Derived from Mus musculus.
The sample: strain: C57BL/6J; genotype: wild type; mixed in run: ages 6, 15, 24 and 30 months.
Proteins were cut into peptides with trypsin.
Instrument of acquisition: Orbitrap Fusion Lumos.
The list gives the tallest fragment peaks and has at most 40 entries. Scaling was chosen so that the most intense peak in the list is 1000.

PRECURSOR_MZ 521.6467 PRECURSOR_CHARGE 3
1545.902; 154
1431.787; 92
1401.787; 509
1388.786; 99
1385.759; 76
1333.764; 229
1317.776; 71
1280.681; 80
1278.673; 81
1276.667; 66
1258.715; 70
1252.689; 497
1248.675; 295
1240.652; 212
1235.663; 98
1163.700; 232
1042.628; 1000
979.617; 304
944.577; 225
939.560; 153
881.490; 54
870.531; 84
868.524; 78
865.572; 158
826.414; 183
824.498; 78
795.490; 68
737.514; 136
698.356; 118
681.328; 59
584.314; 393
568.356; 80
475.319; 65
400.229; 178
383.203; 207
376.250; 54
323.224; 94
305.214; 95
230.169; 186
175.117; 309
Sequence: (tmtpro)-K(tmtpro)QNPSPGAR [99%]
PTMs: a TMTpro tag on the N-terminus and a TMTpro tag on K1 | Theoretical neutral mass: 1561.9186 Da | Precursor error: -0.2 ppm | Share of listed intensity explained: 34% | Bonds covered: 6 of 8 | Protein match: Junctophilin-1 (Jph1, Q9ET80) | Location: 486-494 | Stretches of unproven order: P4-S5, P6-G7
Ions assigned:
584.314,y6
175.117,y1
979.617,b3
1163.700,b5
383.203,y4-NH3
826.414,y8
400.229,y4
865.572,b2
737.514,b1
698.356,y7
305.214,intact tag
1317.776,b7
681.328,y7-NH3